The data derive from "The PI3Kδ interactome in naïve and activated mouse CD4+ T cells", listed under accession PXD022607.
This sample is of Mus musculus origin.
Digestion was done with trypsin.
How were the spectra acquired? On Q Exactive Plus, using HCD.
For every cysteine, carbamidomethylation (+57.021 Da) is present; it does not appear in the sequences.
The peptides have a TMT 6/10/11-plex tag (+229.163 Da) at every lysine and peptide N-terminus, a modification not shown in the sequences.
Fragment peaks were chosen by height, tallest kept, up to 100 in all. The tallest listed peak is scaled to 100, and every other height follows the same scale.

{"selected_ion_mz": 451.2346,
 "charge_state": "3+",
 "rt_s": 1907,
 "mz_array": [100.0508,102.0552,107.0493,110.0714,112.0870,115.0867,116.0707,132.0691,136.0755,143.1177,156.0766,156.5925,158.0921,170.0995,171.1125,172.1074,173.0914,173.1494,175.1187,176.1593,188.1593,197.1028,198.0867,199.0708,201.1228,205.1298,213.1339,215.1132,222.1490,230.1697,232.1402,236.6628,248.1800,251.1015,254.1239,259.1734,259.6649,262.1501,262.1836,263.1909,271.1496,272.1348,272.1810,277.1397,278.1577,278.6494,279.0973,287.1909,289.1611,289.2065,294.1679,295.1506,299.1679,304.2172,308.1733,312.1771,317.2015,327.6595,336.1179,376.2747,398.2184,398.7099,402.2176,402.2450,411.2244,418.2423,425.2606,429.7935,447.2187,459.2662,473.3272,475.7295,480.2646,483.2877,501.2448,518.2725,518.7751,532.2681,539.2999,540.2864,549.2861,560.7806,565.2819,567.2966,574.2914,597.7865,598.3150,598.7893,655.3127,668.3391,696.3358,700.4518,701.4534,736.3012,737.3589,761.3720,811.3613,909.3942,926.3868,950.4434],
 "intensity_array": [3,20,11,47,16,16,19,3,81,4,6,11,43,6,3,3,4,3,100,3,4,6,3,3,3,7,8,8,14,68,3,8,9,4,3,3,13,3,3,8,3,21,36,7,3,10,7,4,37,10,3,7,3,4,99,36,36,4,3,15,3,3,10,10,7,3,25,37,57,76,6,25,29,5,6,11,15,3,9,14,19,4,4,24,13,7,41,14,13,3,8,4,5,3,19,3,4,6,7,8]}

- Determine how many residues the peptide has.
  Residue count: 11.

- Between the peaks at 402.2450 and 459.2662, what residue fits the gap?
  The match is glycine (G): gap 57.0212, residue mass 57.0215.

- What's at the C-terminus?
  R = arginine.

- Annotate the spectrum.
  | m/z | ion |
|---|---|
| 175.1187 | y1 +R |
| 232.1402 | y2 +G |
| 289.1611 | y3 +G |
| 402.2450 | y4 +I |
| 459.2662 | y5 +G |
| 574.2914 | y6 +D |
| 737.3589 | y7 +Y |
| 287.1909 | b1 +G |
| 222.1490 | b2^2 +R |
| 308.1733 | b4^2 +GD |
| 447.2187 | b6^2 +YD |
| 950.4434 | b7 +G |
| 475.7295 | b7^2 |
| 532.2681 | b8^2 +I |
| 560.7806 | b9^2 +G |
| 158.0921 | y1-NH3 |
| 215.1132 | y2-NH3 |
| 271.1496 | y3-H2O |
| 272.1348 | y3-NH3 |
| 483.2877 | b3-NH3 |
| 598.3150 | b4-NH3 |
| 299.1679 | b4-H2O^2 |
| 761.3720 | b5-NH3 |
| 143.1177 | GI-CO internal |
| 171.1125 | GI internal |
| 251.1015 | DY-CO internal |
| 279.0973 | DY internal |
| 336.1179 | GDY internal |
| 112.0870 | imm R-NH3 |
| 136.0755 | imm Y |
| 230.1697 | whole tag |

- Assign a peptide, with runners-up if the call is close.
  GRGDYDGIGGR
How sure: 99%
Alternative assignments: none found

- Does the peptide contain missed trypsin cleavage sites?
  Cleavage did not occur after R2; the total is 1.

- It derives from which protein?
  ATP-dependent RNA helicase DDX3X (Ddx3x, Q62167), residues 100 to 110.

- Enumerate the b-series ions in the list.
  b1, b2, b4, b6, b7, b8 and b9.

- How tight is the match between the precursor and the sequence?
  Taking 451.2354 as the calculated m/z, the error equals -1.7 ppm.